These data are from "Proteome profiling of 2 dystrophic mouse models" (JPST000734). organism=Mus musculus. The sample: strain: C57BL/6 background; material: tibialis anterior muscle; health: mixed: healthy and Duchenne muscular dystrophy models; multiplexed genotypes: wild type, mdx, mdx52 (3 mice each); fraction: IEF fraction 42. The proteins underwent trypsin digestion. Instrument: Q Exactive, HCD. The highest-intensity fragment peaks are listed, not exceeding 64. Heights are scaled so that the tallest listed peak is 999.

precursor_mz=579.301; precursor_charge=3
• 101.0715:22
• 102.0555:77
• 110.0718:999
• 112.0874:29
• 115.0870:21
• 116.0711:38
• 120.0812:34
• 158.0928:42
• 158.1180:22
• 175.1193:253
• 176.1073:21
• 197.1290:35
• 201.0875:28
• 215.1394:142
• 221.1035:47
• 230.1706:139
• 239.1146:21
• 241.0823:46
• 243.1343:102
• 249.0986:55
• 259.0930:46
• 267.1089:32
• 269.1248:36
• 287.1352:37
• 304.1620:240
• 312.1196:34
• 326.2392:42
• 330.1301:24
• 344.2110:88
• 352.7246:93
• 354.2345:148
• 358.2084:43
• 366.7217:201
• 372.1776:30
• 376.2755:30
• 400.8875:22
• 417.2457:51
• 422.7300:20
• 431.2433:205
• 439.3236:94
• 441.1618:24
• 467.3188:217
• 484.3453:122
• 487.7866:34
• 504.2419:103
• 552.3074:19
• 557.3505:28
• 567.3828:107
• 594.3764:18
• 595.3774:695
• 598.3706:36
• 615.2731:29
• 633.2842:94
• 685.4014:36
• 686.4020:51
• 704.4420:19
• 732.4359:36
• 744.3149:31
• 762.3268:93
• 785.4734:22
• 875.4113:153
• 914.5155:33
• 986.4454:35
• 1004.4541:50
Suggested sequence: unassigned
Precursor neutral mass: 1734.881 Da